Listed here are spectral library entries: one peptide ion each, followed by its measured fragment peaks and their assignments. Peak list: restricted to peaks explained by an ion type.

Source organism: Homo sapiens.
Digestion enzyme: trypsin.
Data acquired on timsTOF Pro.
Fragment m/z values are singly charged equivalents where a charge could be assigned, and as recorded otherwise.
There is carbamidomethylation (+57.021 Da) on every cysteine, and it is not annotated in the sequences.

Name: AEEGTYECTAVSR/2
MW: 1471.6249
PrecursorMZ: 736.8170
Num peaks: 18
262.149 8 y_2
288.119 9 internal EGT
343.207 8 y_3-H2O
432.254 7 y_4
470.188 15 b_5-H2O
488.192 11 b_5
533.304 7 y_5
633.253 15 b_6-H2O
693.339 70 y_6
727.820 16 prec-H2O++
728.306 12 prec-NH3++
822.381 100 y_7
985.446 40 y_8
1086.492 19 y_9
1125.507 8 y_10-H2O
1143.514 6 y_10
1254.561 11 y_11-H2O
1272.561 33 y_11
Match confidence: confident

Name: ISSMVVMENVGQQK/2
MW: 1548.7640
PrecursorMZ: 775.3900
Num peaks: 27
270.142 16 b_3-H2O
275.171 3 y_2
288.152 11 b_3
318.148 5 internal SMV
391.202 5 a_4
401.183 11 b_4-H2O
403.229 7 y_3
405.182 16 internal SSMV
417.219 5 internal SMVV
419.196 10 b_4
460.251 27 y_4
474.200 5 internal VMEN
500.252 7 b_5-H2O
559.320 12 y_5
617.335 9 b_6
673.361 38 y_6
785.375 3 y_7-NH3
802.409 38 y_7
915.440 3 y_8-H2O
933.448 86 y_8
1015.496 4 y_9-NH3
1032.517 100 y_9
1114.563 3 y_10-NH3
1131.582 31 y_10
1262.630 3 y_11
1331.642 5 y_12-H2O
1349.640 3 y_12
Match confidence: confident

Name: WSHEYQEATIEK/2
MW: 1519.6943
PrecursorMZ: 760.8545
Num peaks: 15
276.153 2 y_2
411.176 2 b_3
492.210 1 internal YQEA
540.220 4 b_4
561.328 4 y_5
687.793 1 b_11++
752.339 7 prec-NH3++
818.433 2 y_7
981.491 6 y_8
1110.530 2 y_9
1114.465 3 b_9-H2O
1132.467 2 b_9
1247.591 18 y_10
1334.630 7 y_11
1520.699 100 prec
Match confidence: confident

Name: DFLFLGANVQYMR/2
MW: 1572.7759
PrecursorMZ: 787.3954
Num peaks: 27
233.164 2 internal FL-CO
235.106 6 a_2
261.157 4 internal FL
263.101 20 b_2
342.175 2 internal NVQ
376.184 42 b_3
389.215 1 internal FLGA
408.229 2 internal FLF
469.221 3 y_3
495.256 6 a_4
523.256 11 b_4
526.269 3 y_9++
597.282 16 y_4
608.344 5 a_5
636.336 2 b_5
665.364 2 a_6
693.360 1 b_6
696.354 4 y_5
778.389 1 prec-H2O++
810.392 23 y_6
881.428 13 y_7
921.427 5 y_8-NH3
938.452 100 y_8
1034.519 3 y_9-NH3
1051.537 48 y_9
1198.608 19 y_10
1311.703 2 y_11
Match confidence: confident